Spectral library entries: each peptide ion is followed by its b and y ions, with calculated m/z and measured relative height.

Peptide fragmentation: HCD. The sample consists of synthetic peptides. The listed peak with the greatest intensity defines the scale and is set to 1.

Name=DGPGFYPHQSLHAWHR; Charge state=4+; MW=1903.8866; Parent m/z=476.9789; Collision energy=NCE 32
    173.056/0.141 b2+
    175.119/0.346 y1+
    285.151/0.128 y4++
    312.178/0.187 y2+
    353.680/0.138 y5++
    391.200/0.251 y9+++
    423.551/0.506 y10+++
    477.906/0.168 y11+++
    498.257/0.350 y3+
    517.768/0.165 y8++
    526.929/0.056 y12+++
    545.936/0.123 y13+++
    569.294/0.498 y4+
    578.287/0.062 y14+++
    586.297/0.730 y9++
    634.823/1.000 y10++
    706.353/0.192 y5+
    716.355/0.173 y11++
    789.889/0.058 y12++
    818.400/0.104 y13++
    819.437/0.067 y6+
    906.469/0.194 y7+
    1034.528/0.207 y8+
//

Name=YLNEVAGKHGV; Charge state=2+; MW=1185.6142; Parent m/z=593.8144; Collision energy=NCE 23
    175.108/0.051 y2+
    277.155/0.475 b2+
    312.167/0.234 y3+
    391.198/0.209 b3+
    440.262/0.064 y4+
    455.741/0.980 y9++
    497.283/0.403 y5+
    506.764/0.251 b9++
    512.283/0.329 y10++
    520.240/0.335 b4+
    535.275/0.189 b10++
    568.320/0.969 y6+
    619.309/0.223 b5+
    667.389/0.596 y7+
    690.346/0.132 b6+
    747.367/0.021 b7+
    796.431/0.293 y8+
    875.462/0.094 b8+
    910.474/1.000 y9+
    1023.558/0.060 y10+
//

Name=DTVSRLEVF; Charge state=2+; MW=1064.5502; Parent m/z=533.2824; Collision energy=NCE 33
    166.086/0.576 y1+
    217.082/0.185 b2+
    265.155/0.149 y2+
    336.687/0.009 b6++
    401.209/0.015 b7++
    559.283/0.082 b5+
    663.382/0.045 y5+
    672.367/0.075 b6+
    750.414/0.541 y6+
    801.410/1.000 b7+
    849.483/0.488 y7+
    900.479/0.373 b8+
//

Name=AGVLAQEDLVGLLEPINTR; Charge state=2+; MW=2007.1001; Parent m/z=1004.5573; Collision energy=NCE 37
    129.066/0.015 b2+
    175.119/0.138 y1+
    228.134/0.392 b3+
    276.167/0.060 y2+
    341.218/0.167 b4+
    390.210/0.092 y3+
    412.255/0.108 b5+
    540.314/0.048 b6+
    600.346/1.000 y5+
    669.357/0.041 b7+
    729.389/0.208 y6+
    784.384/0.068 b8+
    842.473/0.280 y7+
    897.468/0.032 b9+
    955.557/0.111 y8+
    996.536/0.019 b10+
    1012.579/0.969 y9+
    1111.647/0.403 y10+
    1224.731/0.254 y11+
    1339.758/0.272 y12+
    1468.801/0.257 y13+
    1596.859/0.135 y14+
    1667.896/0.139 y15+
//

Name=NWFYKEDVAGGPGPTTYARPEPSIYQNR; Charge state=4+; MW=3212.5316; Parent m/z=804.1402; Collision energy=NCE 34
    175.119/0.218 y1+
    289.162/0.021 y2+
    301.130/0.471 b2+
    417.220/0.042 y3+
    439.230/0.055 y7++
    448.198/0.423 b3+
    492.217/0.020 b7++
    552.278/0.030 y9++
    580.284/0.102 y4+
    598.304/0.209 y15+++
    611.261/0.057 b4+
    630.328/0.059 y10++
    649.662/0.218 y17+++
    665.847/0.131 y11++
    668.669/0.031 y18+++
    693.368/0.025 y5+
    747.378/0.341 y12++
    780.400/0.028 y6+
    797.902/0.464 y13++
    848.426/0.371 y14++
    868.433/0.102 y24+++
    877.453/0.253 y7+
    896.952/1.000 y15++
    925.463/0.903 y16++
    973.990/0.574 y17++
    983.426/0.147 b7+
    1002.500/0.168 y18++
    1031.011/0.487 y19++
    1066.530/0.246 y20++
    1082.494/0.060 b8+
    1103.548/0.229 y9+
    1104.529/0.123 b20++
    1116.064/0.052 y21++
    1173.577/0.063 y22++
    1238.099/0.071 y23++
    1267.574/0.058 b11+
//

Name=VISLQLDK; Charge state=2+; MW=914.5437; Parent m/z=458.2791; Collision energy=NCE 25
    147.113/0.009 y1+
    213.160/0.197 b2+
    262.140/0.018 y2+
    300.192/0.017 b3+
    352.203/0.005 y6++
    375.224/0.027 y3+
    408.745/0.018 y7++
    413.276/0.001 b4+
    503.282/0.033 y4+
    541.334/0.003 b5+
    616.366/0.041 y5+
    654.419/0.001 b6+
    703.398/1.000 y6+
    769.445/0.001 b7+
    816.483/0.108 y7+
//

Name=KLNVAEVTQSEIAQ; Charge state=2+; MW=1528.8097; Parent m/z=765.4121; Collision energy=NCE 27
    147.076/1.000 y1+
    218.114/0.944 y2+
    331.198/0.112 y3+
    428.250/0.058 b8++
    455.298/0.091 b4+
    460.240/0.030 y4+
    526.335/0.062 b5+
    535.796/0.096 b10++
    547.272/0.049 y5+
    600.317/0.168 b11++
    655.377/0.156 b6+
    656.859/0.060 b12++
    754.446/0.263 b7+
    776.378/0.063 y7+
    855.493/0.096 b8+
    983.552/0.135 b9+
    1070.584/0.042 b10+
    1199.627/0.441 b11+
    1312.711/0.258 b12+
    1383.748/0.143 b13+
//

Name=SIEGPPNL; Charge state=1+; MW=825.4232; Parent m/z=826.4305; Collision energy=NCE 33
    132.102/0.002 y1+
    201.123/0.059 b2+
    246.145/0.030 y2+
    330.166/0.012 b3+
    343.198/0.255 y3+
    387.187/0.034 b4+
    440.250/1.000 y4+
    484.240/0.018 b5+
    497.272/0.139 y5+
    581.293/0.020 b6+
    626.314/0.018 y6+
    695.336/0.009 b7+
//

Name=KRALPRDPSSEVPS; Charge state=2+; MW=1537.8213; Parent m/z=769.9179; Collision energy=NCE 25
    203.103/0.219 y2+
    285.203/0.077 b2+
    419.256/0.138 b7++
    469.325/0.043 b4+
    554.815/0.037 b10++
    619.336/0.451 b11++
    668.870/0.827 b12++
    702.330/0.826 y7+
    705.870/0.227 y13++
    717.397/0.096 b13++
    722.478/0.045 b6+
    837.505/1.000 b7+
    1070.511/0.061 y10+
    1254.632/0.083 y12+
//

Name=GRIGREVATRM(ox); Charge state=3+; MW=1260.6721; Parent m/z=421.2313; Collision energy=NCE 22
    166.053/0.418 y1+
    214.130/0.189 b2+
    270.672/0.809 b5++
    335.193/0.317 b6++
    423.202/0.304 y3+
    494.239/0.712 y4+
    524.782/1.000 y9++
    593.308/0.250 y5+
    722.350/0.217 y6+
//

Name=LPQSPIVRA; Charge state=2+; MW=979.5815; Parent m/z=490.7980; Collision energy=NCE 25
    211.144/0.063 b2+
    246.156/0.018 y2+
    278.184/0.023 y5++
    321.700/0.001 y6++
    339.203/0.030 b3+
    345.224/0.011 y3+
    385.730/0.032 y7++
    426.235/0.068 b4+
    434.256/1.000 y8++
    446.274/0.013 b8++
    458.309/0.006 y4+
    523.287/0.002 b5+
    555.361/0.147 y5+
    636.372/0.003 b6+
    642.393/0.159 y6+
    735.440/0.005 b7+
    770.452/0.139 y7+
    867.505/0.028 y8+
//

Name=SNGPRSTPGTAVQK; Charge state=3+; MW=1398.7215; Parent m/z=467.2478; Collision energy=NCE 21
    147.113/0.016 y1+
    202.082/0.226 b2+
    259.104/0.036 b3+
    275.171/0.014 y2+
    300.148/0.010 b6++
    350.703/0.972 y7++
    374.240/0.049 y3+
    399.199/0.020 b8++
    401.227/0.015 y8++
    427.709/0.021 b9++
    445.277/0.074 y4+
    513.752/0.039 b11++
    546.325/0.058 y5+
    571.320/0.125 y11++
    599.290/0.020 b6+
    599.831/1.000 y12++
    603.346/0.195 y6+
    656.852/0.071 y13++
    700.399/0.472 y7+
    854.411/0.015 b9+
//

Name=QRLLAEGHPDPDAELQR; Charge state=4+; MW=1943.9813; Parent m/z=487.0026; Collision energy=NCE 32
    175.119/0.511 y1+
    256.171/0.048 b4++
    285.167/0.045 b2+
    303.178/0.393 y2+
    366.188/0.041 y6++
    398.251/0.148 b3+
    416.262/0.939 y3+
    453.251/0.156 b8++
    511.335/0.058 b4+
    545.304/0.381 y4+
    559.291/1.000 b10++
    606.315/0.069 y16+++
    607.817/0.051 b11++
    616.341/0.280 y5+
    665.331/0.853 b12++
    682.315/0.071 y12++
    700.849/0.274 b13++
    765.371/0.124 b14++
    768.436/0.168 b7+
    828.421/0.057 y7+
    905.495/0.340 b8+
//

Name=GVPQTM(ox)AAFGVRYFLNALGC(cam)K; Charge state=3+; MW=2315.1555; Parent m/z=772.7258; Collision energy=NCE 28
    147.113/0.060 y1+
    157.097/0.070 b2+
    307.143/0.038 y2+
    364.165/0.128 y3+
    477.249/0.042 y4+
    483.256/0.032 b5+
    548.286/0.035 y5+
    621.327/0.050 y10++
    662.329/0.058 y6+
    699.372/0.575 y12++
    772.906/0.445 y13++
    808.424/0.124 y14++
    843.943/0.243 y15++
    917.461/0.173 y16++
    922.482/0.044 y8+
    967.984/1.000 y17++
    1032.014/0.240 y18++
    1080.540/0.553 y19++
    1397.736/0.030 y12+
//